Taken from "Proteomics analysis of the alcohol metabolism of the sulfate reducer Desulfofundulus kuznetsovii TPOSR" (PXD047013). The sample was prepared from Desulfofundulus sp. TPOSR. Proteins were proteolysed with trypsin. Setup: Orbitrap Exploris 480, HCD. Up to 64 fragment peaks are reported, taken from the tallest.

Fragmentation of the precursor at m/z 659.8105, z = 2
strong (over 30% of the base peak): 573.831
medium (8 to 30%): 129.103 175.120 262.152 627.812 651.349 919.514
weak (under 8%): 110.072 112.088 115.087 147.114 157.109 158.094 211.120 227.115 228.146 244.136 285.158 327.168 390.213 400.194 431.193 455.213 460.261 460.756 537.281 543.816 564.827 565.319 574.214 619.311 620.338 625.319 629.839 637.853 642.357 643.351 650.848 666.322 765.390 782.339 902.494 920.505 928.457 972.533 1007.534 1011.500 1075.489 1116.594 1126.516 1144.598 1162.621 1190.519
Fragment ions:
* 175.12 = y1
* 390.21 = y4
* 537.28 = y5
* 666.32 = y6
* 765.39 = y7
* 928.46 = y8
* 1075.49 = y9
* 1190.52 = y10
* 782.34 = b6
* 157.11 = y1-H2O
* 158.09 = y1-NH3
* 1011.50 = y9-CH4SO
* 1126.52 = y10-CH4SO
* 327.17 = b3-CH4SO
* 627.81 = p-CH4SO^2
* 112.09 = imm R-NH3
Candidate peptides:
1. KDM[Oxidation]YVEFGGTR [0.99]
Molecular formula: C57H87N15O19S
Intensity explained: 26%
Bond coverage: 8 of 10
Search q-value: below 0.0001
Observed mass: 1317.606 Da
Order not shown by the fragments: G8-T10